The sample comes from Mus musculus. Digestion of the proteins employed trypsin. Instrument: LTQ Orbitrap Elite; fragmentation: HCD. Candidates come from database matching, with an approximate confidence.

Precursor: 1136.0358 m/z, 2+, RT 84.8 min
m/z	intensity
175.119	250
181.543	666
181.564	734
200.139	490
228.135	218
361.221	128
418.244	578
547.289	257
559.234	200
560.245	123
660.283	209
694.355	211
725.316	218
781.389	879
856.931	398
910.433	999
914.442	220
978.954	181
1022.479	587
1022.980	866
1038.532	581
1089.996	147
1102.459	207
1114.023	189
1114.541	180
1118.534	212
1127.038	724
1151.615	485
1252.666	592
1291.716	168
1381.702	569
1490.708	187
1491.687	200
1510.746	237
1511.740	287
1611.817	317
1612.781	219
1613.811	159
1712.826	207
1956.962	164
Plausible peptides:
  (+57.02)-GLSEDTTEETLKESFEGSVR, 45%
Measured neutral mass: 2270.057 Da
Peaks accounted for: 175.12 y(1)+ | 361.22 y(3)+ | 418.24 y(4)+ | 547.29 y(5)+ | 694.36 y(6)+ | 781.39 y(7)+ | 910.43 y(8)+ | 1038.53 y(9)+ | 1151.62 y(10)+ | 1252.67 y(11)+ | 1381.70 y(12)+ | 1510.75 y(13)+ | 1611.82 y(14)+ | 1712.83 y(15)+ | 856.93 y(15)++ | 914.44 y(16)++ | 978.95 y(17)++ | 1022.48 y(18)++ | 228.14 b(2)+ | 559.23 b(5)+ | 660.28 b(6)+ | 1490.71 b(13)+ | 1102.46 b(10)-H2O+ | 200.14 a(2)+ | 1127.04 parent-H2O++ | 1022.98 y(18)++ isotope | 1511.74 y(13)+ isotope